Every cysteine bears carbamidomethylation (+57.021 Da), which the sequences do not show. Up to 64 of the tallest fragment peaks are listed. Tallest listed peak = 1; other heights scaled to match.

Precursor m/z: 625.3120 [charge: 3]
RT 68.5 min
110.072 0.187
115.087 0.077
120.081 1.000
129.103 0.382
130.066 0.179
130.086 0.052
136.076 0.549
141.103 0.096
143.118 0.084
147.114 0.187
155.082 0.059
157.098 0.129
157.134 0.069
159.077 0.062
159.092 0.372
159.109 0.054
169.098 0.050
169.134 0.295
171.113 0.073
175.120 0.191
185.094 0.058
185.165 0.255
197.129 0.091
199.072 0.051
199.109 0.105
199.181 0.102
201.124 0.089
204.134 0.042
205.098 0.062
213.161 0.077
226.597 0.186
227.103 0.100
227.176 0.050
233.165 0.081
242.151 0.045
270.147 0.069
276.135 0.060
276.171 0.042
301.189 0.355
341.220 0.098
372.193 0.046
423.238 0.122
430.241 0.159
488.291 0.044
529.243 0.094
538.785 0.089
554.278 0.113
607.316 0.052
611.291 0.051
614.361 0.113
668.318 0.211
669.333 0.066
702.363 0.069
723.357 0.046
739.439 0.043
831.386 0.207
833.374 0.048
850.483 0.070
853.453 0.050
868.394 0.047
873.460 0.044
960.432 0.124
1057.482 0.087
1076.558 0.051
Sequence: VIQFLESPEYNMFTR
How sure: very strong, 99%
Formula: C86H128N20O25S
Monoisotopic mass: 1872.9080 Da
Precursor mass error: +3.3 ppm
From protein: ATPase GET3B (GET3B, A1L4Y1)
Location: 219-233
Organism: Arabidopsis thaliana
Neutral mass: 1872.914 Da
Order not fixed by the main ion series: V1-I2, L5-S7
Peak assignments: 120.081 [imm F], 136.076 [imm Y], 175.120 [y1], 185.165 [a2], 213.161 [b2], 276.171 [y2], 341.220 [b3], 423.238 [y3], 488.291 [b4], 529.243 [y8++], 554.278 [y4], 668.318 [y5], 831.386 [y6], 960.432 [y7], 1057.482 [y8]

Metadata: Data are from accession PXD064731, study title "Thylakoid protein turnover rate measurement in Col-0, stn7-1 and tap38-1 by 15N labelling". In terms of species, the sample is from Arabidopsis thaliana. The study asks how state transitions affect thylakoid protein turnover in Arabidopsis. In vivo 15N labelling was used to measure turnover rates in wild type Col-0 and in stn7-1 and tap38-1 knockout mutants, which are locked in State I and State II respectively. Only two wild-type runs, at labelling time points T0 and T1, are present here. Sample details: strain: Col-0; genotype: wild type; treatment: 15N metabolic labelling. Proteins were digested with trypsin. The instrument was Orbitrap Exploris 240, and the fragmentation method was HCD.